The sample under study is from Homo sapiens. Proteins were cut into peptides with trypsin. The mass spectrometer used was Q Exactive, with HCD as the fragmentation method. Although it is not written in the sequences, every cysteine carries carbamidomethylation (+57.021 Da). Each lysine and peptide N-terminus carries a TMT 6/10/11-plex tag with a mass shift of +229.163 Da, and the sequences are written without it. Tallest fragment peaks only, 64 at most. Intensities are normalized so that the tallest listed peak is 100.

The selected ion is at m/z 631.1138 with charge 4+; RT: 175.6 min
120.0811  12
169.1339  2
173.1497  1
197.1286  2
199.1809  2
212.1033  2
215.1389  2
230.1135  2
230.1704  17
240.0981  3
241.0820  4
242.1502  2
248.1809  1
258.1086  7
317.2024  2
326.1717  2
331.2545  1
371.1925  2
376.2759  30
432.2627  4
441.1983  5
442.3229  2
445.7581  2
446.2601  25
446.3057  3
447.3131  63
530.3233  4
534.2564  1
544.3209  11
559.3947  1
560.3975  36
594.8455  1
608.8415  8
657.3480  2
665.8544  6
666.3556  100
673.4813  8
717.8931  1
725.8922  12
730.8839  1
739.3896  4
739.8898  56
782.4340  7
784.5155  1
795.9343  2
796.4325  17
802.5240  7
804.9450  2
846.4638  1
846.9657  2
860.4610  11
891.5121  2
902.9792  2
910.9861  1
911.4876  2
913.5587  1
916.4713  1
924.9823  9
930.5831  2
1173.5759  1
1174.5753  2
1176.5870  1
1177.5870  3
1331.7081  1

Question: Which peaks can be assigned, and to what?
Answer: 376.2759 (y1), 447.3131 (y2), 560.3975 (y3), 673.4813 (y4), 802.5240 (y5), 930.5831 (y6), 317.2024 (b1), 534.2564 (b3), 891.5121 (b4), 446.2601 (b4^2), 544.3209 (b6^2), 608.8415 (b7^2), 1331.7081 (b8), 666.3556 (b8^2), 739.8898 (b9^2), 796.4325 (b10^2), 860.4610 (b11^2), 924.9823 (b12^2), 784.5155 (y5-H2O), 913.5587 (y6-NH3), 657.3480 (b8-H2O^2), 730.8839 (b9-H2O^2), 916.4713 (b12-NH3^2), 169.1339 (PV-CO internal), 197.1286 (PV internal), 230.1135 (QE-CO internal), 240.0981 (QE-H2O internal), 242.1502 (IQ internal), 258.1086 (QE internal), 326.1717 (PVE internal), 371.1925 (IQE internal), 441.1983 (PVED internal), 120.0811 (imm. F), 230.1704 (tag ion)

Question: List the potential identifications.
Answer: SCGKPVEDFIQELLAK
Match probability: 0.99

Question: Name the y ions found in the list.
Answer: y1, y2, y3, y4, y5 and y6.

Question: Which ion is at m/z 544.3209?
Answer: The identity of the m/z 544.3209 peak is b6^2: the first 6 residues (SCGKPV), charge 2+.

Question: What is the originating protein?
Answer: Protein phosphatase 1 regulatory subunit 14A (PPP1R14A, Q96A00), residues 99 to 114.